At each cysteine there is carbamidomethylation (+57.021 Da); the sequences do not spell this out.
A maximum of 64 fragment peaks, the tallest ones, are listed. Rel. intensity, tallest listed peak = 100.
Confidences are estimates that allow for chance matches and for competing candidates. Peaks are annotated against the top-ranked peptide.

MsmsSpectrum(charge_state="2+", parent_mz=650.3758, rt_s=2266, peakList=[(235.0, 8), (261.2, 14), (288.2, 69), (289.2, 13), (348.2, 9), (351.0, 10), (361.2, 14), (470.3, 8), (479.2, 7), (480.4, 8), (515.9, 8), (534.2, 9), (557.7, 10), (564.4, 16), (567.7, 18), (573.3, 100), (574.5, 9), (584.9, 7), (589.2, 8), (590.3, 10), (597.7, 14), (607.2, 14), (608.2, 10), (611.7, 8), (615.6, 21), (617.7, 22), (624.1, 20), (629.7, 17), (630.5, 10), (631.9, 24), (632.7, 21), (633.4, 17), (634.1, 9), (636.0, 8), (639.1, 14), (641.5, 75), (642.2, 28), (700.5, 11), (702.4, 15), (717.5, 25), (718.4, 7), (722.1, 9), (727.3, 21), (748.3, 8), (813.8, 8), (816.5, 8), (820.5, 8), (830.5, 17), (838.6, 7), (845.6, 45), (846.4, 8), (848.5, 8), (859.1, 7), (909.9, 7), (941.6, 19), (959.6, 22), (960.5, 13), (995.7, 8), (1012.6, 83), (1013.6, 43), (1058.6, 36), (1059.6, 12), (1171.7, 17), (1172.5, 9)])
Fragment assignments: y2+ +LR at 288.2; y5+ +GLD at 573.3; y6+ +E at 702.4; y7+ +Q at 830.5; y8+ +E at 959.6; y8++ at 480.4; y9+ +V at 1058.6; y10+ +I at 1171.7; b4+ at 470.3; b6+ +QE at 727.3; b9+ +GLD at 1012.6; p-H2O++ at 641.5; y5+ isotope at 574.5; y8+ isotope at 960.5; b9+ isotope at 1013.6; y9+ isotope at 1059.6; y10+ isotope at 1172.5
Proposed sequence: KIVEQEGLDLR
Match confidence: very strong
Alternative assignments: none found
Mods: none
Bond coverage: 7 of 10
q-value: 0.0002
Residues whose order the peaks leave open: G7-D9, L10-R11

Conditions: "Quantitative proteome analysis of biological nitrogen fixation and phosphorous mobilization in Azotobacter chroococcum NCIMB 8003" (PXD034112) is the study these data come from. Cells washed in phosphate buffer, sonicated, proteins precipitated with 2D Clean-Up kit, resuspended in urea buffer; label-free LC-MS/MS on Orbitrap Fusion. The digest was prepared with trypsin. For these measurements the instrument was Orbitrap Fusion and fragmentation was done by CID. Fragment masses are of low resolution, good to about 0.5 m/z.